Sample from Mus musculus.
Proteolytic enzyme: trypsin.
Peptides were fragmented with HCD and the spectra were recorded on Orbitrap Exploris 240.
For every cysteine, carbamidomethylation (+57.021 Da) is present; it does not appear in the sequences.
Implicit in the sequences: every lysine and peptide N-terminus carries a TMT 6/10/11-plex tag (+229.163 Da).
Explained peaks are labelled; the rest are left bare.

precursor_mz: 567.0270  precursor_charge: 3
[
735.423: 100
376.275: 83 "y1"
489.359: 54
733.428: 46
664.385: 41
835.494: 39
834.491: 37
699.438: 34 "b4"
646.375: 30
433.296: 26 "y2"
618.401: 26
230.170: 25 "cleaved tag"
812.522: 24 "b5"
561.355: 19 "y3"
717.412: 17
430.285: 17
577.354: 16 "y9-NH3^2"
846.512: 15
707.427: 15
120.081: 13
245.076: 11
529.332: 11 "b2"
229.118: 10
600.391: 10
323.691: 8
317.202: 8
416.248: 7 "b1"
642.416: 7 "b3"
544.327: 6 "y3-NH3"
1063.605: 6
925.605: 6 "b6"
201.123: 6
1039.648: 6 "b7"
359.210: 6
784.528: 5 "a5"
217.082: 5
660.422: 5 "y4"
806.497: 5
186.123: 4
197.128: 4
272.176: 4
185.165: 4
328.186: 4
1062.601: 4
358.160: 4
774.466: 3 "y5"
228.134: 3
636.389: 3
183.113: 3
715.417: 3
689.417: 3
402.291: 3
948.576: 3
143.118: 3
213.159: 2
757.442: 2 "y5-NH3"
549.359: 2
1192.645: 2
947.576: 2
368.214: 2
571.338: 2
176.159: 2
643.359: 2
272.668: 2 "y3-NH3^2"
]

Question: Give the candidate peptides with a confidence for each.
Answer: WLLGLLNVQGK
P(correct): 99%